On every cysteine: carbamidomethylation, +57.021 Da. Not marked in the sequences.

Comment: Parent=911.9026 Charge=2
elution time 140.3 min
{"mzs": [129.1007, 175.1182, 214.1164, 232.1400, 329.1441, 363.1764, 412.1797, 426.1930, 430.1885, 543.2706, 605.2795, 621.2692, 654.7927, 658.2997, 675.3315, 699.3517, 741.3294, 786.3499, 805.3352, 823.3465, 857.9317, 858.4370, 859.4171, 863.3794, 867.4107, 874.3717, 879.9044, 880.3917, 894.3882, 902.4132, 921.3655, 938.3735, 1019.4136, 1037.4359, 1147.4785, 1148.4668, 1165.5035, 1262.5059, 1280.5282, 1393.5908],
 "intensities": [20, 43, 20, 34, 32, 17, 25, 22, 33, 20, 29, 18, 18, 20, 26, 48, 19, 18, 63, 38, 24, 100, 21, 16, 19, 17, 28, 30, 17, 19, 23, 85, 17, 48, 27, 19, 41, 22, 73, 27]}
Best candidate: VNDTLDQVDW[+31.9898]NQMGR
Match probability: 0.90
Explained intensity: 64%; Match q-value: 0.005; Order taken from the database: V1-N2, N11-Q12
Ions assigned: y1 (175.12) | y2 (232.14) | y3 (363.18) | y5 (605.28) | y6 (823.35) | y7 (938.37) | y8 (1037.44) | y9 (1165.50) | y10 (1280.53) | y11 (1393.59) | y13²⁺ (805.34) | b2 (214.12) | b3 (329.14) | b4 (430.19) | b5 (543.27) | b6 (658.30) | b7 (786.35) | y7-NH3 (921.37) | y8-H2O (1019.41) | y9-H2O (1147.48) | y9-NH3 (1148.47) | y10-H2O (1262.51) | b4-H2O (412.18) | b8-H2O (867.41)

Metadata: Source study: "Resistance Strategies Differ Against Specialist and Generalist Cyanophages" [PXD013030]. Experimental condition: organism: Synechococcus; treatment: cyanophage infection. Proteins were subjected to digestion with trypsin. Which instrument and fragmentation? Q Exactive and HCD.